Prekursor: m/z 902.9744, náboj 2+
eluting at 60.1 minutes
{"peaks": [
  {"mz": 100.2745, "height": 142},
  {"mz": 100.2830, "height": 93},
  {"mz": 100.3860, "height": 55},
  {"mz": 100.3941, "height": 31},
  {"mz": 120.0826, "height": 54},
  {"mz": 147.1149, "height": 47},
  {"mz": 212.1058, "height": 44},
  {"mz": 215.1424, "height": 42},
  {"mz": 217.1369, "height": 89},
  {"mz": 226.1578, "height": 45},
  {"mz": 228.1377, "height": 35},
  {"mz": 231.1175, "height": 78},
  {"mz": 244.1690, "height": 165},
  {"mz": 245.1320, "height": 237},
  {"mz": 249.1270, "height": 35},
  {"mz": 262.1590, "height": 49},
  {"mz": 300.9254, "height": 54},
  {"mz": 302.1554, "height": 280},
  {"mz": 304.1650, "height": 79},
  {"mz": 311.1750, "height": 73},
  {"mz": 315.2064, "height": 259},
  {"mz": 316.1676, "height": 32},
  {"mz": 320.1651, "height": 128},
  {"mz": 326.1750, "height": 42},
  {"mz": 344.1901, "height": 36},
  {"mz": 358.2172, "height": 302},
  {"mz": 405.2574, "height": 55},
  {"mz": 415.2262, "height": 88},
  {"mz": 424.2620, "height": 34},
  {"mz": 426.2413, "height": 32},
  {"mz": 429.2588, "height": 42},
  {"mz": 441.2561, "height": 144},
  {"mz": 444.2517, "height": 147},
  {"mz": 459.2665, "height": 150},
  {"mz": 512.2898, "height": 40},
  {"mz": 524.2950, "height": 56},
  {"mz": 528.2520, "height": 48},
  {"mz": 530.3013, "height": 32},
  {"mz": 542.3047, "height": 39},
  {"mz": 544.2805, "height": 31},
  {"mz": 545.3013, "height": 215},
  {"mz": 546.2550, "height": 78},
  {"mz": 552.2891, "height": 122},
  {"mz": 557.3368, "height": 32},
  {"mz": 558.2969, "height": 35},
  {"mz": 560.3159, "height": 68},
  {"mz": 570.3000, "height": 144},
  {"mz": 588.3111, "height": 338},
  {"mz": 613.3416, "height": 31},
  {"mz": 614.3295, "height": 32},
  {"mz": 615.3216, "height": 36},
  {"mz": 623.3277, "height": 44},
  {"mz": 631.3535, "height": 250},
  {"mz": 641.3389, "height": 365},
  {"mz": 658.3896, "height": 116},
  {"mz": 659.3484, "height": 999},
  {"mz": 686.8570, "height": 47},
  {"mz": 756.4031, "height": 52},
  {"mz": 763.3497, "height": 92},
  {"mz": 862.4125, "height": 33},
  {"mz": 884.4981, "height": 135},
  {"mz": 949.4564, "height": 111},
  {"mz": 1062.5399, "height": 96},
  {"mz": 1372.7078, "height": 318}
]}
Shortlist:
* FTALPNVLSVGVMGDER (confidence 99%)
PTMs: none; Theoretical neutral mass: 1803.9189 Da; Cleavages seen: 9 of 16; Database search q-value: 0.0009; Protein: GMP synthase [glutamine-hydrolyzing] (guaA, A0A1D2LS55); Residues: 434-450; Cleavage: one end was not made by the enzyme; Order not shown by the fragments: F1-T2, N6-V7, G11-D15, E16-R17
Peak labels: 120.08 is imm. F, 231.12 is b2-H2O, 249.13 is b2, 302.16 is b3-H2O, 304.17 is y2, 320.17 is b3, 512.29 is b5-H2O, 530.30 is b5, 686.86 is y13++, 763.35 is y7, 862.41 is y8, 949.46 is y9, 1062.54 is y10, 1372.71 is y13

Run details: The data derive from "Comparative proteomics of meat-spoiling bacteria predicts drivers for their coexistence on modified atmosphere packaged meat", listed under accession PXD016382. Experimental condition: material: bacterial cells; medium: meat simulation medium; time: exponential growth phase. The protease used was trypsin. Run on Q Exactive HF-X, fragmented with HCD.